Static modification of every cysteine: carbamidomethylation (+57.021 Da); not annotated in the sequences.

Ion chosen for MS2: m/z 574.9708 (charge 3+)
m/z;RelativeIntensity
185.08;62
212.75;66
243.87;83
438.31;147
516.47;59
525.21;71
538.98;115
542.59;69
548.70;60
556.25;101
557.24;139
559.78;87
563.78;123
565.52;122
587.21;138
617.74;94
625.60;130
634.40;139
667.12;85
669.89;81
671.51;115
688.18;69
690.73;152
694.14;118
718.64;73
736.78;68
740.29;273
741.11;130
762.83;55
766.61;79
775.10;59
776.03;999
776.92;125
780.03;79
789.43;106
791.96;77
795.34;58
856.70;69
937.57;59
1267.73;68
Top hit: TAAVIDGPWMAATYKK
Match probability: 90%
Not ruled out: none in contention
Molecular formula: C79H123N19O22S
Theoretical neutral mass: 1721.8811 Da
Error: +5.5 ppm
Bond coverage: 5 of 15
Protein match: Maltodextrin-binding protein (mdxE, F9USY7)
Protein's organism: Lactiplantibacillus plantarum
Measured neutral mass: 1721.891 Da
Residues the ladder does not order: T1-A2, I5-A11, T13-K16
Fragment ions: 243.87 b3, 538.98 y4, 557.24 b11++, 625.60 y11-NH3++ or y11-H2O++, 634.40 y11++ or b13-H2O++, 690.73 y12++, 740.29 y13++, 776.03 y14++, 795.34 y7-NH3

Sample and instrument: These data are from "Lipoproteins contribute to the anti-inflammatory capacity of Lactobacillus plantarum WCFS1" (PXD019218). Sample origin: Lactiplantibacillus plantarum WCFS1. Culture supernatant proteins TCA-precipitated, SDS-PAGE, five gel slices per sample, in-gel trypsin digestion, C18 cleanup, nanoLC (EASY-nLC) on LTQ Orbitrap XL, label-free quantitation. Conditions of this sample: strain: WCFS1; material: culture supernatant proteins; medium: chemically defined medium; extract: TCA precipitation, SDS-PAGE gel slices; genotype: lgt deletion mutant; fraction: gel slice 5. The proteins underwent trypsin digestion. Fragmentation by CID. Fragment masses are of low resolution, good to about 0.5 m/z.